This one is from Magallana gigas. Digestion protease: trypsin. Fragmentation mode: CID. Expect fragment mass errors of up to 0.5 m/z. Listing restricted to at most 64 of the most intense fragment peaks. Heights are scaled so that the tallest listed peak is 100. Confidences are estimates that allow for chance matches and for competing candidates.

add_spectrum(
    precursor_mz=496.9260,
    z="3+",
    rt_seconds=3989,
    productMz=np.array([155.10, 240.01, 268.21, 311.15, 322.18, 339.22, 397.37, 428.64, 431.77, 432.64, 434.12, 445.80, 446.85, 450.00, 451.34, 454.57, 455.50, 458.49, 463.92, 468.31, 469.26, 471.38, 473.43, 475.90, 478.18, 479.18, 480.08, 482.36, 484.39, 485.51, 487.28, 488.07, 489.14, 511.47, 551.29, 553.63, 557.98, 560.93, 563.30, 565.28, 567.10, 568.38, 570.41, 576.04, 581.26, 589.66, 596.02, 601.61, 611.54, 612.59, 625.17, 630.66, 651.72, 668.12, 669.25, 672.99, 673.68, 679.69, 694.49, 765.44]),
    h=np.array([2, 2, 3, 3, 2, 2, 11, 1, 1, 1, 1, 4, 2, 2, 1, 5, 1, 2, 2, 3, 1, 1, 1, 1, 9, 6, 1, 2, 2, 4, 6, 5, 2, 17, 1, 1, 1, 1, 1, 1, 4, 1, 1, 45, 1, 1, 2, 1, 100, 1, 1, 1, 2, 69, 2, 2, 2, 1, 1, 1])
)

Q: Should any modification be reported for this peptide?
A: None to report.

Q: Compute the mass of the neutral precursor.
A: 1487.756 Da, calculated as (m/z − 1.00728) × 3.

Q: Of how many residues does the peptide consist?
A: Number of residues: 12.

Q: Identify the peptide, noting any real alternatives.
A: GPLAEIDFWRER (confidence 99%)

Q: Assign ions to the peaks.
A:
* 268.21 = b3
* 397.37 = y5++
* 468.31 = b5
* 478.18 = y11+++
* 511.47 = y7++
* 576.04 = y8++
* 611.54 = y9++
* 668.12 = y10++

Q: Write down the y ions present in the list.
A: y5, y7, y8, y9, y10 and y11.

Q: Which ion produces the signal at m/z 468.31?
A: The peak at m/z 468.31 is b5: the first 5 residues (GPLAE), charge 1+.

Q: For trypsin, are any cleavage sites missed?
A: 1, C-terminal to R10.

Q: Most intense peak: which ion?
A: At m/z 611.54 the ion is y9++, which denotes the last 9 residues (AEIDFWRER), charge 2+.